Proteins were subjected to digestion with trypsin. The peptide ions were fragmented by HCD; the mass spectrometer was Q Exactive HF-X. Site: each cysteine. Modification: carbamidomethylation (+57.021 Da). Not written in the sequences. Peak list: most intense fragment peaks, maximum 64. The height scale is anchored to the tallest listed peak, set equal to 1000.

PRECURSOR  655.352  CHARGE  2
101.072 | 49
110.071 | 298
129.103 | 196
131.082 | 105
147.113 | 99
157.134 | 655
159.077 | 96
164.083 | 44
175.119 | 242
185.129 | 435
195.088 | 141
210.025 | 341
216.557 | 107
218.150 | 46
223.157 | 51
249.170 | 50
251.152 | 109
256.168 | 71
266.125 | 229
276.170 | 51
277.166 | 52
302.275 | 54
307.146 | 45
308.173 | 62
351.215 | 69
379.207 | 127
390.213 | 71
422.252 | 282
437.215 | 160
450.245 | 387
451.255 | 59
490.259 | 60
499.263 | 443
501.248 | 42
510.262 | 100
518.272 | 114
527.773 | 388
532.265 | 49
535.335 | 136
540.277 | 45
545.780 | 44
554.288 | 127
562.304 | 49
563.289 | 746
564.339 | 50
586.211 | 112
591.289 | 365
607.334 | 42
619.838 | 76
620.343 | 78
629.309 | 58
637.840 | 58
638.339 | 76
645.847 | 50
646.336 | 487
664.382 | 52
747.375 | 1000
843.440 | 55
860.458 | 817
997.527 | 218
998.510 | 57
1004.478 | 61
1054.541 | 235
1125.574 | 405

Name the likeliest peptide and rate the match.
AIAGHLTQQNTR, 0.99

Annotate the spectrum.
101.07 imm(Q); 110.07 imm(H); 157.13 a2; 175.12 y1; 185.13 b2; 195.09 int GH; 223.16 int HL-CO; 251.15 int HL; 256.17 b3; 266.13 int AGH; 276.17 y2; 308.17 int GHL; 379.21 int IAGH; 390.21 y3; 422.25 a5; 450.25 b5; 490.26 y8-H2O 2+; 499.26 y8 2+; 501.25 y4-NH3; 518.27 y4; 527.77 y9 2+; 554.29 y10-H2O 2+; 563.29 y10 2+; 619.84 y11 2+; 620.34 y11 2+ 13C; 629.31 y5-NH3; 646.34 y5; 664.38 b7; 747.38 y6; 843.44 y7-NH3; 860.46 y7; 997.53 y8; 1054.54 y9; 1125.57 y10

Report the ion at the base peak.
It is y6 at m/z 747.375: the last 6 residues (TQQNTR), charge 1+.

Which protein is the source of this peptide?
Light harvesting complex protein (LHCP48, D8LNK6), residues 86 to 97 (shared; other genes: 13).